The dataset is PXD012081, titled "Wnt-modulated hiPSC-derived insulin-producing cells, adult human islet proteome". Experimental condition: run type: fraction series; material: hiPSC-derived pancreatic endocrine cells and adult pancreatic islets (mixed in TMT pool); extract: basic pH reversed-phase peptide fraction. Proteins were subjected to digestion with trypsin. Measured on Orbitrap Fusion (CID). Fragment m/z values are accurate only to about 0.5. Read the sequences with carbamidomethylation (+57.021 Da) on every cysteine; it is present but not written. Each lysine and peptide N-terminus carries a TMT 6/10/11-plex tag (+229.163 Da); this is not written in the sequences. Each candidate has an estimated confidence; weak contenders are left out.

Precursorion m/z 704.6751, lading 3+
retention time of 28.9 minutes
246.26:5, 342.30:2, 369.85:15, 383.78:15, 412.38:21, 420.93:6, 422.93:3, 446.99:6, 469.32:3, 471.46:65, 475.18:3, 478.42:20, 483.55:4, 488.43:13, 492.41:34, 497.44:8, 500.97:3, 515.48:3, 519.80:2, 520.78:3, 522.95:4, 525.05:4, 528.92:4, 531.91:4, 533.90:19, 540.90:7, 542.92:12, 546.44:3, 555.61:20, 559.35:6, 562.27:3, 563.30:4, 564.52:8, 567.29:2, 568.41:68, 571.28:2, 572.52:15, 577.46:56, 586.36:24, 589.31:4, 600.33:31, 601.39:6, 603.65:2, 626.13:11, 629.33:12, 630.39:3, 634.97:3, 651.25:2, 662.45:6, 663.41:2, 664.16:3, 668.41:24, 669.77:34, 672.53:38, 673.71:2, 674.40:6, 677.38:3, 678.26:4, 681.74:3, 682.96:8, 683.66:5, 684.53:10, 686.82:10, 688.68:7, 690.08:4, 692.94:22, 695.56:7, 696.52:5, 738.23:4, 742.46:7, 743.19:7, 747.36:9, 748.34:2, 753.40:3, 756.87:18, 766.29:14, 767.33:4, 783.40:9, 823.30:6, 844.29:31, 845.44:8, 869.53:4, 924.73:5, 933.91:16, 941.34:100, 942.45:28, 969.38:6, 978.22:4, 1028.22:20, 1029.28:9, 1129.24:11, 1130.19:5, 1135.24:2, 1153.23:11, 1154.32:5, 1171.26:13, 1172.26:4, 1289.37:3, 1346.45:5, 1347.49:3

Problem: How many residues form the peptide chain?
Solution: Its length is 18 residues.

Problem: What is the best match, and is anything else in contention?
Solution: EVGGGHGCTSPPFPQEAR
Confidence: 0.99
Alternatives: none close

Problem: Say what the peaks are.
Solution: 600.33 -> y5, 747.36 -> y6, 844.29 -> y7, 941.34 -> y8, 471.46 -> y8++, 1028.22 -> y9, 1129.24 -> y10, 1289.37 -> y11, 1346.45 -> y12, 742.46 -> y13++, 629.33 -> b5, 766.29 -> b6, 383.78 -> b6++, 823.30 -> b7, 412.38 -> b7++, 492.41 -> b8++, 542.92 -> b9++, 1171.26 -> b10, 586.36 -> b10++, 756.87 -> b13++, 933.91 -> b16++, 969.38 -> b17++, 533.90 -> b9-H2O++, 577.46 -> b10-H2O++, 601.39 -> y5 iso1, 630.39 -> b5 iso1, 767.33 -> b6 iso1, 845.44 -> y7 iso1, 942.45 -> y8 iso1, 1029.28 -> y9 iso1, 1130.19 -> y10 iso1, 1172.26 -> b10 iso1